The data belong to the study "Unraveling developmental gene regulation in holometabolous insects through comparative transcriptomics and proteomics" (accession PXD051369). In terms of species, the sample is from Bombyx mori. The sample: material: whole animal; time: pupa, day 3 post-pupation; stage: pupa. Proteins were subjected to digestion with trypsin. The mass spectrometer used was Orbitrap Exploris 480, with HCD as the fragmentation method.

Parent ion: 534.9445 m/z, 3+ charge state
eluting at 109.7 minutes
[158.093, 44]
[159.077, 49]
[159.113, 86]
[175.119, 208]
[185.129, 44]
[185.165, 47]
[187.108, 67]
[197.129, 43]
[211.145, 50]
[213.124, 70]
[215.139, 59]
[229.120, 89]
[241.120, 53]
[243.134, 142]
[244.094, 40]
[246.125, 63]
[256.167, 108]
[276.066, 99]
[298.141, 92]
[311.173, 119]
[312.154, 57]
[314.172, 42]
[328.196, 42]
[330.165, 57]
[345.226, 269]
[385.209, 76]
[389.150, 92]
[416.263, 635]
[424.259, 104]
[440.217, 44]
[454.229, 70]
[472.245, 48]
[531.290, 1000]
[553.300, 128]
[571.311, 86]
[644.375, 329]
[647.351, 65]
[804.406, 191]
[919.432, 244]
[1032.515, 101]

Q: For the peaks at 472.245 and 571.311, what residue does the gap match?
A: The spacing of 99.066 matches valine (V), whose residue mass is 99.068.

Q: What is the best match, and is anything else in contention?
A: AALESVLDC[Carbamidomethyl]LDAGIR (0.99)

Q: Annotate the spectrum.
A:
m/z 158.093: y1-NH3
m/z 159.113: int(SV-CO)
m/z 175.119: y1
m/z 185.129: int(AL)
m/z 187.108: int(SV)
m/z 215.139: int(LE-CO)
m/z 229.120: int(LD)
m/z 243.134: int(LE)
m/z 244.094: int(DAG)
m/z 256.167: b3
m/z 276.066: int(DC[Carbamidomethyl])
m/z 312.154: int(LES-H2O)
m/z 314.172: int(ALE)
m/z 328.196: y3-NH3
m/z 330.165: int(LES)
m/z 345.226: y3
m/z 385.209: b4
m/z 389.150: int(LDC[Carbamidomethyl])
m/z 416.263: y4
m/z 454.229: b5-H2O
m/z 472.245: b5
m/z 531.290: y5
m/z 553.300: b6-H2O
m/z 571.311: b6
m/z 644.375: y6
m/z 804.406: y7
m/z 919.432: y8
m/z 1032.515: y9